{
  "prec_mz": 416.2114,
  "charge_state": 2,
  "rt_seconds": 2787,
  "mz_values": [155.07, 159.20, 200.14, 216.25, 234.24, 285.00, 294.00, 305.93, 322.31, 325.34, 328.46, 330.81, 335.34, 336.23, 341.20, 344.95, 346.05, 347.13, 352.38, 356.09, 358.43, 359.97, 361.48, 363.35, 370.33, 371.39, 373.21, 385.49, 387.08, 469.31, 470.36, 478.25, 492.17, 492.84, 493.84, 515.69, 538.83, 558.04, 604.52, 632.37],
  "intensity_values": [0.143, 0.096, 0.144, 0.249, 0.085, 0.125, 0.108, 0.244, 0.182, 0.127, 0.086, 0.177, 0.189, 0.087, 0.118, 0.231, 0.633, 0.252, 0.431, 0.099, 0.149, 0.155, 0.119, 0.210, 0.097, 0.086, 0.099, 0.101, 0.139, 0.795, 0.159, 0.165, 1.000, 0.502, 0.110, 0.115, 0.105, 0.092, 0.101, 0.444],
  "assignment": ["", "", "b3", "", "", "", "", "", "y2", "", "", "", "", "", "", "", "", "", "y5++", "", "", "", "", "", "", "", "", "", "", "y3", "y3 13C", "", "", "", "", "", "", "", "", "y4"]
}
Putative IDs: {"AGAYFFR": "95%"}
Mods: none | Elemental formula: C41H54N10O9 | Monoisotopic mass: 830.4075 Da | Error: +0.9 ppm | Backbone bonds with an ion: 4 of 6 | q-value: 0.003 | Cleavage: one end was not made by the enzyme | Order not fixed by the main ion series: A1-G2, F6-R7

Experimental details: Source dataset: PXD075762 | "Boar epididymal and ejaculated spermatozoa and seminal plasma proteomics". Source organism: Sus scrofa domesticus. Recorded for this sample: strain: Pietrain; material: ejaculated spermatozoa; health: mature fertile; fraction: gel band 3; extract: SDS extraction, SDS-PAGE in-gel tryptic digest. The proteins had been digested by trypsin. Measured on LTQ Orbitrap Velos (CID). Expect fragment mass errors of up to 0.5 m/z.